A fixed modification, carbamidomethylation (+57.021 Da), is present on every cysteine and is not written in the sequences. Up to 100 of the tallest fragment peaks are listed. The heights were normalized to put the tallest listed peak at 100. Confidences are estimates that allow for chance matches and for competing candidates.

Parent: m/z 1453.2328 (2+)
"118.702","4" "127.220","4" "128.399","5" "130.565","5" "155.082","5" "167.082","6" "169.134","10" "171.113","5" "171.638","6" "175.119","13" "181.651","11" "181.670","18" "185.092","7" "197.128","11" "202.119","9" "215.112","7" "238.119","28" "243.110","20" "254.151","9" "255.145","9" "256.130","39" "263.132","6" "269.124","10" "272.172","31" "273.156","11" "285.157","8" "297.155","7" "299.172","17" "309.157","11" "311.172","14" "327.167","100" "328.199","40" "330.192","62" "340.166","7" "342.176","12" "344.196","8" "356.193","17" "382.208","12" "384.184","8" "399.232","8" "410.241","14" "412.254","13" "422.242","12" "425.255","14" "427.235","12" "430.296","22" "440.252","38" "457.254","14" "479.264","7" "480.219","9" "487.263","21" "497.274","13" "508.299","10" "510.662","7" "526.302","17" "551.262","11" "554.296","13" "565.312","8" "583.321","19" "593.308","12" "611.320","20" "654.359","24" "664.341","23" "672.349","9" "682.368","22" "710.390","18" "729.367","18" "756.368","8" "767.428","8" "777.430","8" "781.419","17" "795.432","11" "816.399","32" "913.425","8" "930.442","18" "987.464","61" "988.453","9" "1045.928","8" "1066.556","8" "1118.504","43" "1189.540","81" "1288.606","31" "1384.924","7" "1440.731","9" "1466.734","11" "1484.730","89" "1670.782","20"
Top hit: GAGGLPSAAIGGGVAVGEPVVAMGNSGGQGGTPR
Confidence in the match: near certain, 99%
Alternative assignments: none
Molecular formula: C121H201N39O42S | Monoisotopic mass: 2904.4512 Da | Mass error: -0.1 ppm | Share of listed intensity explained: 60% | Neutral mass: 2904.451 Da
Annotated peaks: 175.119 (y1 +R); 272.172 (y2 +P); 487.263 (y5 +GGT); 672.349 (y7 +GQ); 729.367 (y8 +G); 816.399 (y9 +S); 930.442 (y10 +N); 987.464 (y11 +G); 1118.504 (y12 +M); 1189.540 (y13 +A); 1288.606 (y14 +V); 1484.730 (y16 +PV); 1670.782 (y18 +GE); 243.110 (b4); 356.193 (b5 +L); 611.320 (b8 +PSA); 795.432 (b10 +AI); 255.145 (y2-NH3); 913.425 (y10-NH3); 1466.734 (y16-H2O); 593.308 (b8-H2O); 664.341 (b9-H2O); 777.430 (b10-H2O); 215.112 (a4); 328.199 (a5); 583.321 (a8); 238.119 (PSA-H2O internal); 256.130 (PSA internal); 285.157 (IGGG internal); 299.172 (AGGL internal); 327.167 (PSAA internal); 440.252 (PSAAI internal); 497.274 (PSAAIG internal)

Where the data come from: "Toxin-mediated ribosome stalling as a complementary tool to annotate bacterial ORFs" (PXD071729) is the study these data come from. The biological material was derived from Mycobacterium tuberculosis H37Rv. Enzymatic digestion was performed using trypsin. Source instrument: Orbitrap Eclipse.